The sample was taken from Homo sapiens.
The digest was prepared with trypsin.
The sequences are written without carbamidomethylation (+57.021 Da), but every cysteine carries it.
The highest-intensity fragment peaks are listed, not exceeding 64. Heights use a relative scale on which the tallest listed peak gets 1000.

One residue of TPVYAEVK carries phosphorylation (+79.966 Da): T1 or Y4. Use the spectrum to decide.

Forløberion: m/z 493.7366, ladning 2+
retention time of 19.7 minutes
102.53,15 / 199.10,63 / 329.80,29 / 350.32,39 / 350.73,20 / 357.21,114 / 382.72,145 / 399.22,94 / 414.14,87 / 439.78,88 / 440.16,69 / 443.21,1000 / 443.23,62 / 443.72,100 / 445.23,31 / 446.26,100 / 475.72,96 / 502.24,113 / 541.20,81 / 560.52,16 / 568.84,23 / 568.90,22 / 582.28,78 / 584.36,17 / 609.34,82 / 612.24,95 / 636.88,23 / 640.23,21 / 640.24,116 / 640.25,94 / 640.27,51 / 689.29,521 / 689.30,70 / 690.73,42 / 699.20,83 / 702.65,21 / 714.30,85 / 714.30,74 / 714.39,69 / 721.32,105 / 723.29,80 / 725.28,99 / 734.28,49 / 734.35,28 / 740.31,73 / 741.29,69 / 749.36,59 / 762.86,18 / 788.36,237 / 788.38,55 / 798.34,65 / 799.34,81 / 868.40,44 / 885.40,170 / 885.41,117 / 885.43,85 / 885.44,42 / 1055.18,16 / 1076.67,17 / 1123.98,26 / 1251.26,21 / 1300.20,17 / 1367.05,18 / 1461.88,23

There is a fit between y7++ at 443.21, y5+ at 689.29 and y6+ at 788.36 and Y4, and none between y7++ at 443.21, y5+ at 689.29 and y6+ at 788.36 and T1. site: Y4 | peptide: TPVY(+79.97)AEVK.

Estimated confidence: 0.99
Explained peaks: 446.26 = y4+ | 689.29 = y5+ | 788.36 = y6+ | 885.41 = y7+ | 443.21 = y7++ | 199.10 = b2+ | 541.20 = b4+ | 612.24 = b5+ | 741.29 = b6+ | 357.21 = y3-H2O+ | 868.40 = y7-NH3+ | 414.14 = int. VY(+79.97)A | 640.24 = int. PVY(+79.97)AE